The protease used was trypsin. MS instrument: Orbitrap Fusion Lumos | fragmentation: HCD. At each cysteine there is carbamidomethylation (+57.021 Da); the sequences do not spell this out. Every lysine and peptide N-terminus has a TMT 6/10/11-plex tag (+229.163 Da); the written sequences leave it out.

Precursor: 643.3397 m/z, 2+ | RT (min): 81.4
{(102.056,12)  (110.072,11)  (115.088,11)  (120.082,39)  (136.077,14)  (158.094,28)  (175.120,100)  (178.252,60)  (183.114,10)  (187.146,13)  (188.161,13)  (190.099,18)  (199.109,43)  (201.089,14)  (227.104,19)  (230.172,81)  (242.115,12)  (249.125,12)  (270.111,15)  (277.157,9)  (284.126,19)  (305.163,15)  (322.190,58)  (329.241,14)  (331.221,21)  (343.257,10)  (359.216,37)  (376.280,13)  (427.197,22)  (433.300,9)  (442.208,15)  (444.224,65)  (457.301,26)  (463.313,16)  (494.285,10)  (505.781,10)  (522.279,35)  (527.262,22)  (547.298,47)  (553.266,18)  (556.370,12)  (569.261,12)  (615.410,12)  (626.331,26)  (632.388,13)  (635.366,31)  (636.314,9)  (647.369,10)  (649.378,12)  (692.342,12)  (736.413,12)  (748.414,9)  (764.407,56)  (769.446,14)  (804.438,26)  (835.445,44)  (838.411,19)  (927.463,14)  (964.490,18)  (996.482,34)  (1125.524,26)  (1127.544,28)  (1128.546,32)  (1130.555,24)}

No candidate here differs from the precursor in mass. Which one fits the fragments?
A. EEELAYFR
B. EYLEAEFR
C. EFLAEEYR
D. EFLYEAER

Chosen: B (EYLEAEFR).

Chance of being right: 0.99
Explained peaks:
- y1, 175.120
- tag ion, 230.172
- y2, 322.190
- b4, 764.407
- b5, 835.445
- Imm-F, 120.082
- b1, 359.216
- b2, 522.279
- b3, 635.366
- y1-NH3, 158.094
- a1, 331.221
- b6, 964.490
- y2-NH3, 305.163
- y7, 927.463
- Imm-Y, 136.077
- Imm-E, 102.056
- a4, 736.413
- a2, 494.285